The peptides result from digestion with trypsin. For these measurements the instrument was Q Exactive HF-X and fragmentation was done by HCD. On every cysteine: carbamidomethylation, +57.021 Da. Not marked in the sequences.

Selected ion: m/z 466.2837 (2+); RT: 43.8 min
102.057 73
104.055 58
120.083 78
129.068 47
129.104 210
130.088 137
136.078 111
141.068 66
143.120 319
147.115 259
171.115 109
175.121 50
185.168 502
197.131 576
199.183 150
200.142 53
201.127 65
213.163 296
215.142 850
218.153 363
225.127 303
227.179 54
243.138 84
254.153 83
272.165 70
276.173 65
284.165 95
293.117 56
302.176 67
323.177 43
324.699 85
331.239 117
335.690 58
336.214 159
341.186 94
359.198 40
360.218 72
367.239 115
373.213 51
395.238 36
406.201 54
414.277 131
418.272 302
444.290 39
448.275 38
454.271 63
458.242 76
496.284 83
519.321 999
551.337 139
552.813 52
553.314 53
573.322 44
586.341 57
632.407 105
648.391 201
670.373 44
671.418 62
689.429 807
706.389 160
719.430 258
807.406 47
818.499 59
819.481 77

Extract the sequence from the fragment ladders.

Neutral mass 930.553 Da (precursor m/z 466.2837, 2+).

Start at 19.018 (water plus a proton) and follow the y series from the C-terminus:
y1 147.115: +128.097 = K
y2 218.153: +71.038 = A
y3 331.239: +113.086 = L/I
y4 418.272: +87.033 = S
y5 519.321: +101.049 = T
y6 632.407: +113.086 = L/I
y7 689.429: +57.022 = G
From the end of the y ladder to the whole peptide (MH+): 242.13 = a mass that would fit E + L/I, or K + N

Together the steps give {242.13}GLTSLAK, with each open stretch written as its mass. Each L may be isoleucine.

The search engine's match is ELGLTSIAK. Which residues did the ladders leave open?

242.13: EL, 242.127 by calculation
Total: 930.539 Da calculated, 930.553 Da from the precursor.

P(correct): 99%
Assigned peaks:
mz,ion
147.115,y1 +K
218.153,y2 +A
331.239,y3 +I
418.272,y4 +S
519.321,y5 +T
632.407,y6 +L
689.429,y7 +G
243.138,b2 +EL
129.104,y1-H2O
130.088,y1-NH3
200.142,y2-H2O
201.127,y2-NH3
671.418,y7-H2O
336.214,y7-H2O++
225.127,b2-H2O
395.238,b4-H2O
496.284,b5-H2O
102.057,a1
215.142,a2
272.165,a3
143.120,internal LG-CO
171.115,internal LG
284.165,internal LTS-H2O
302.176,internal LTS
359.198,internal GLTS
373.213,internal TSIA